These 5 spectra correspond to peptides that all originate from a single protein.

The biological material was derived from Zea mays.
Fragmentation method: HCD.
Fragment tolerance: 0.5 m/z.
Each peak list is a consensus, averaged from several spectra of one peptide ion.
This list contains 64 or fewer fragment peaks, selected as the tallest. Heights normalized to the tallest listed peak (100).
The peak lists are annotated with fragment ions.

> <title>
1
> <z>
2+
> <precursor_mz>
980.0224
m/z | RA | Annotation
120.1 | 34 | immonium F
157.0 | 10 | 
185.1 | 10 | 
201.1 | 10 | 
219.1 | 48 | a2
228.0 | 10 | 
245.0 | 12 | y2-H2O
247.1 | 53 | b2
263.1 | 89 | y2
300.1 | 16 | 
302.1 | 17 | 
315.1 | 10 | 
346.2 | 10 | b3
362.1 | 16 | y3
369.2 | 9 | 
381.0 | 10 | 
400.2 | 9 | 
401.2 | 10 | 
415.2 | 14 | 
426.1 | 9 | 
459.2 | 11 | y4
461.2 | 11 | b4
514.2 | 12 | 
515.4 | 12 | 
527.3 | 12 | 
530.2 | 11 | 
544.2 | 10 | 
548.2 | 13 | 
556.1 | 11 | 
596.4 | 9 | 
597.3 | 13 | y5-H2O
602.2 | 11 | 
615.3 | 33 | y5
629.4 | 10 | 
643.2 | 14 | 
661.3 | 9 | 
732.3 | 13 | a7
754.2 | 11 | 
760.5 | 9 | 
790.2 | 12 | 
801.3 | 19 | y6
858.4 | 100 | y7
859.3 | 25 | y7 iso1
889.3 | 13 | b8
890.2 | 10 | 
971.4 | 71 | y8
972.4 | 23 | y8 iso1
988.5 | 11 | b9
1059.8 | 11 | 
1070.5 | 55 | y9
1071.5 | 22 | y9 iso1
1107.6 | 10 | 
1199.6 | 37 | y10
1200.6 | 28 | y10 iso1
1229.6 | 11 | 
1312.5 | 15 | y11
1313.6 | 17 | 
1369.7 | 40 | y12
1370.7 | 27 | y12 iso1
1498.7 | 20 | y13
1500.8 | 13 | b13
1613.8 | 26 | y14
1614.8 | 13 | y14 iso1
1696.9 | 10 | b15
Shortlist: {"VFVDEGLEVLGWRPVPF": "99%"}

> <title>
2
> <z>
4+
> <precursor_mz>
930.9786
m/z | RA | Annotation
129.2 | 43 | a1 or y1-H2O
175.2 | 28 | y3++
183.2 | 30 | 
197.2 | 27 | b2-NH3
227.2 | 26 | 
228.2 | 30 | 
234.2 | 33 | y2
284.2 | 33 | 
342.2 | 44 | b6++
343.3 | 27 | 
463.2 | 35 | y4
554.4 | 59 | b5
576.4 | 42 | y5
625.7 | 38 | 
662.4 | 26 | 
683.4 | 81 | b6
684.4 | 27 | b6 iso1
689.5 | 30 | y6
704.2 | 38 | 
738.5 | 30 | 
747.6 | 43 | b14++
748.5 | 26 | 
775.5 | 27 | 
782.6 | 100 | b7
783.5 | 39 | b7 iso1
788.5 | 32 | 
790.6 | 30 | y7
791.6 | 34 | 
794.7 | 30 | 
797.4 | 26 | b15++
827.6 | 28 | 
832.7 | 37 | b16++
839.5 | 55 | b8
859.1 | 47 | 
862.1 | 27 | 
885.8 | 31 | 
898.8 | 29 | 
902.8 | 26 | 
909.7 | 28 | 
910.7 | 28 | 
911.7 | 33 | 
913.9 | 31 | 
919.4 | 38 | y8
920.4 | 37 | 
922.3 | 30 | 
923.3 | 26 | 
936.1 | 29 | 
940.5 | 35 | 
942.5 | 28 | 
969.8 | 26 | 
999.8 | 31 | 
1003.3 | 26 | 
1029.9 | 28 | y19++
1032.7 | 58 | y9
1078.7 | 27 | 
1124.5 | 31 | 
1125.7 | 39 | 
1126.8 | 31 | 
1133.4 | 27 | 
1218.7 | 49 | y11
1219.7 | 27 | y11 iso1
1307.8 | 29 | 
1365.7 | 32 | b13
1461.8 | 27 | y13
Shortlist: {"RGNILEVGPENADQVALSSPVLNEGELETLLNDSK": "99%"}

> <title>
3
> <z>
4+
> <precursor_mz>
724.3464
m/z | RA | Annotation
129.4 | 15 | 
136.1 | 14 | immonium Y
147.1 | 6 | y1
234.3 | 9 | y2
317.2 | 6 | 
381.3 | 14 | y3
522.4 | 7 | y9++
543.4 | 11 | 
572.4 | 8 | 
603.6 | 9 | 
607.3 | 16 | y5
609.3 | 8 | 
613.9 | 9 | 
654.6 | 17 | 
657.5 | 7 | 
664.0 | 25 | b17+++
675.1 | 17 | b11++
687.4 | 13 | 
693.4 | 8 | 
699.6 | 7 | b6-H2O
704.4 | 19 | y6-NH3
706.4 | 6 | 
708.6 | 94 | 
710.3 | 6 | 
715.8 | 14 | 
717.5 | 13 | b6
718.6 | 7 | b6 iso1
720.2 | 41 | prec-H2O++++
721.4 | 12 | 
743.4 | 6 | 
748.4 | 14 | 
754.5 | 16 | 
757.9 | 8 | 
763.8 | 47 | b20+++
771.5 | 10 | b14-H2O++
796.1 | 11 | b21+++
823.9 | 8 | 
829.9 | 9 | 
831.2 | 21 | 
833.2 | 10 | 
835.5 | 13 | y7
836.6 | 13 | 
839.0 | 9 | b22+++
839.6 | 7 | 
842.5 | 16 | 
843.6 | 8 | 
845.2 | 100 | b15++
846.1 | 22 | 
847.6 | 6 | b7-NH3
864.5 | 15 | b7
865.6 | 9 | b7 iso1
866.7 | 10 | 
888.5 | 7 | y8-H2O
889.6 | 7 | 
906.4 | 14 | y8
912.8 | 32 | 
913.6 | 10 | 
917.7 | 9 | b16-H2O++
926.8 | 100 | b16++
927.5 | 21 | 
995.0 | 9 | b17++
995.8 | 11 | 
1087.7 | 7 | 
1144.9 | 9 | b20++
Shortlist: {"RLENFGFIQSRPGGEYHANNPEM(ox)SK": "99%"}

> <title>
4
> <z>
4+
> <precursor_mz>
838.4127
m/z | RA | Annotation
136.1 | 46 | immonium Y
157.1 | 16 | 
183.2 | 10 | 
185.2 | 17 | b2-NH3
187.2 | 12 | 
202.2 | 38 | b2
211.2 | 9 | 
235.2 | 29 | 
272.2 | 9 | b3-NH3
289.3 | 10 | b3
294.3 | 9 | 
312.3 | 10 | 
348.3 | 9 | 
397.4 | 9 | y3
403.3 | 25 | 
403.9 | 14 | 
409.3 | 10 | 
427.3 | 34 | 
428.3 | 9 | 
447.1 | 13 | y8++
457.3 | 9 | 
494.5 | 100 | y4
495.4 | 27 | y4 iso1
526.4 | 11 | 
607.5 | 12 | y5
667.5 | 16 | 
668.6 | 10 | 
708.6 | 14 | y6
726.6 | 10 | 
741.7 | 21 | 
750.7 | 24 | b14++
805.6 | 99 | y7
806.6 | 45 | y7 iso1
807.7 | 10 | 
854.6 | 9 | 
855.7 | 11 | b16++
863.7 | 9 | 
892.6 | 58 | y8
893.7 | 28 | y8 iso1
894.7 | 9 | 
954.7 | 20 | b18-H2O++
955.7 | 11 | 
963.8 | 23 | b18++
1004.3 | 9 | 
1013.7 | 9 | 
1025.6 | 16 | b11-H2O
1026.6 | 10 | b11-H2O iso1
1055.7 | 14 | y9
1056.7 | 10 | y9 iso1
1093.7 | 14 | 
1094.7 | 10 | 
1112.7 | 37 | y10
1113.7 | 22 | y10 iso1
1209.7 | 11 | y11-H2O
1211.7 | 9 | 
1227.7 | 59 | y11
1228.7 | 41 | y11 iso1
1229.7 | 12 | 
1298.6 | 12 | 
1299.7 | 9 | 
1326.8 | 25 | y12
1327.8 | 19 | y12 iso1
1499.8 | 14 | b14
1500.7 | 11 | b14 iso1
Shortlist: {"SNSGEGGEDPIRWNPLTDVVDGYSPTLPHLK": "99%"}

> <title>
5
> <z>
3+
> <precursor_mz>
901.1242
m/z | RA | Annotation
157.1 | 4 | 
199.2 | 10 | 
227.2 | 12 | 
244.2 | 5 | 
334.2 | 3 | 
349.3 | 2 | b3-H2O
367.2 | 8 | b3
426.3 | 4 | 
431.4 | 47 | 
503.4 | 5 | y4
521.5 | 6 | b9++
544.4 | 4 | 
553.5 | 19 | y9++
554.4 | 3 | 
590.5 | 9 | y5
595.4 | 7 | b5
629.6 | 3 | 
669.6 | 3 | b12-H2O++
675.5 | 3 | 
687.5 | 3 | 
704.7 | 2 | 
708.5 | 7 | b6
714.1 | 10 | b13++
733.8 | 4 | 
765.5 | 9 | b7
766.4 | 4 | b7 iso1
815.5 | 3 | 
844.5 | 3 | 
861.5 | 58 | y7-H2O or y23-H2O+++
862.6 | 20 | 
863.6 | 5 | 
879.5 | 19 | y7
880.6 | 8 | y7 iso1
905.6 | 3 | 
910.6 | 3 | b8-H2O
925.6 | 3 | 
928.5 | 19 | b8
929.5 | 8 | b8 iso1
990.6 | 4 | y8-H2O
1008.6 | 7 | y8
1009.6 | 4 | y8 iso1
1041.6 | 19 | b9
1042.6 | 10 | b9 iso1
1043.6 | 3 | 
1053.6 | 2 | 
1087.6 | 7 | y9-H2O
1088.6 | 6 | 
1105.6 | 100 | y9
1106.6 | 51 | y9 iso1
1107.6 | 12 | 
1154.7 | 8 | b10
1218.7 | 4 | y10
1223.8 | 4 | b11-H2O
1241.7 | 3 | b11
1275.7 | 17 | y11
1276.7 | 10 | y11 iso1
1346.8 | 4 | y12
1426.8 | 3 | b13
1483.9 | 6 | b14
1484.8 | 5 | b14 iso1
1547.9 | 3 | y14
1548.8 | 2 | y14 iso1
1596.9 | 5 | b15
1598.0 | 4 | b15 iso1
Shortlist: {"TQHIDLGYLLSNAGLPEW(ox)SSSQIR": "99%"}

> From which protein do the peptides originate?
Ferredoxin-dependent glutamate synthase, chloroplastic (GLSF, P23225).